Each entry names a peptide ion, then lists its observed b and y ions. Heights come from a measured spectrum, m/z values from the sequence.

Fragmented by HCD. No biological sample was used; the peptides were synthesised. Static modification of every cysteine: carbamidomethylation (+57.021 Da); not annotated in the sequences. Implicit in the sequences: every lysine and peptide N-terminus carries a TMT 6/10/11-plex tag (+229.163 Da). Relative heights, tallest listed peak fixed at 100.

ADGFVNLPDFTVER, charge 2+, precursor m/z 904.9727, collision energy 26
175.12 35 y(1)
301.21 19 b(1)
304.16 4 y(2)
403.23 3 y(3)
416.23 88 b(2)
473.26 8 b(3)
504.28 4 y(4)
620.32 22 b(4)
651.35 100 y(5)
719.39 22 b(5)
766.37 2 y(6)
833.44 22 b(6)
863.43 32 y(7)
946.52 45 b(7)
976.51 8 y(8)
1090.55 15 y(9)
1158.60 49 b(9)
1189.62 10 y(10)
1336.69 3 y(11)
1393.71 37 y(12)
1505.78 2 b(12)
1508.74 8 y(13)
1634.83 11 b(13)

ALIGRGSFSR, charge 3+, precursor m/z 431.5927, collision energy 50
175.12 37 y(1)
262.15 9 y(2)
301.21 100 b(1)
370.75 2 b(5)^2
399.26 1 b(6)^2
409.22 6 y(3)
414.29 50 b(2)
496.25 4 y(4)
527.38 8 b(3)
553.27 12 y(5)
584.40 3 b(4)

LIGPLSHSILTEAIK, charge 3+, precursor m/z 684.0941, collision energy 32
343.25 4 b(1)
376.28 32 y(1)
456.34 5 b(2)
474.30 28 b(7)^2
489.36 27 y(2)
513.36 5 b(3)
517.81 100 b(8)^2
560.40 33 y(3)
574.36 35 b(9)^2
620.88 4 y(9)^2
630.90 39 b(10)^2
664.39 2 y(10)^2
681.42 8 b(11)^2
689.44 33 y(4)
723.50 12 b(5)
745.94 13 b(12)^2
781.46 20 b(13)^2
790.49 67 y(5)
797.97 1 y(13)^2
810.53 26 b(6)
838.00 4 b(14)^2
854.51 1 y(14)^2
903.57 45 y(6)
1016.66 14 y(7)
1034.62 2 b(8)
1103.69 13 y(8)

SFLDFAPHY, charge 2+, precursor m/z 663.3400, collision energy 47
317.20 13 b(1)
319.14 15 y(2)
416.19 2 y(3)
464.27 19 b(2)
577.35 11 b(3)
692.38 100 b(4)
839.45 13 b(5)
910.49 3 b(6)

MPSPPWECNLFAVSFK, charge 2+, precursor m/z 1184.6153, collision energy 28
361.21 89 b(1)
376.28 22 y(1)
458.26 3 b(2)
523.34 14 y(2)
545.30 48 b(3)
610.38 39 y(3)
709.44 14 y(4)
780.48 13 y(5)
912.47 100 y(13)^2
925.48 5 b(6)
927.55 10 y(6)
955.99 3 y(14)^2
1004.51 69 y(15)^2
1040.63 3 y(7)
1054.52 8 b(7)
1154.68 2 y(8)
1214.55 4 b(8)
1314.71 7 y(9)
1441.68 2 b(10)
1443.75 2 y(10)
1588.75 2 b(11)
1659.79 2 b(12)
1726.88 2 y(12)
1758.85 3 b(13)
1823.94 3 y(13)

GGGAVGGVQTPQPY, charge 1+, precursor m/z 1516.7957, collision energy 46
182.08 4 y(1)
279.13 24 y(2)
287.19 18 b(1)
344.21 21 b(2)
401.23 78 b(3)
472.27 100 b(4)
571.34 33 b(5)
628.36 44 b(6)
685.38 47 b(7)
784.45 6 b(8)
912.51 2 b(9)